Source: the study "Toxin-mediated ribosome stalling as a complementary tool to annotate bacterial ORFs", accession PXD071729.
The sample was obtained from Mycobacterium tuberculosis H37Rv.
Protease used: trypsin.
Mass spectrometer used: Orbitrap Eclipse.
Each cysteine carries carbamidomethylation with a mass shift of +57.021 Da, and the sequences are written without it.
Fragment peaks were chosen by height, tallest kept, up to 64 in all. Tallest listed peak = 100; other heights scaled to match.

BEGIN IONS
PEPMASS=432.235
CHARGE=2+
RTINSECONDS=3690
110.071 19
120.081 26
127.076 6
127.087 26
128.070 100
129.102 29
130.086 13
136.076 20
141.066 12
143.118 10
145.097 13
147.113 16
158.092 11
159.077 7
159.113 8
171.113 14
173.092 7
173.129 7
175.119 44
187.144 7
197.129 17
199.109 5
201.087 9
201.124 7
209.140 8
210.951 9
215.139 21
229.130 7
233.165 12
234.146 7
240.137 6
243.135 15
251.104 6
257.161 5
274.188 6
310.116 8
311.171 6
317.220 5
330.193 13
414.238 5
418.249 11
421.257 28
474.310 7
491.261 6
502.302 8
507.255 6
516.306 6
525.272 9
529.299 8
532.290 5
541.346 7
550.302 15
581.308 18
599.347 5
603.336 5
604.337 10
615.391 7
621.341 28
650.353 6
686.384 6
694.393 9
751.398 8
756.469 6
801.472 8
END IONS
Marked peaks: 175.119 y1, 274.188 y2, 421.257 y3, 550.302 y4, 621.341 y5, 311.171 y5^2+, 243.135 b2, 158.092 y1-NH3, 257.161 y2-NH3, 532.290 y4-H2O, 215.139 a2, 120.081 immonium F
Interpretation: ELAEFVR
Probability correct: 0.99
Chemical formula: C39H62N10O12 | Monoisotopic mass: 862.4549 Da | Intensity explained: 26% | Bond coverage: 5 of 6 | Protein: GTPase Obg (obg, P9WMT1)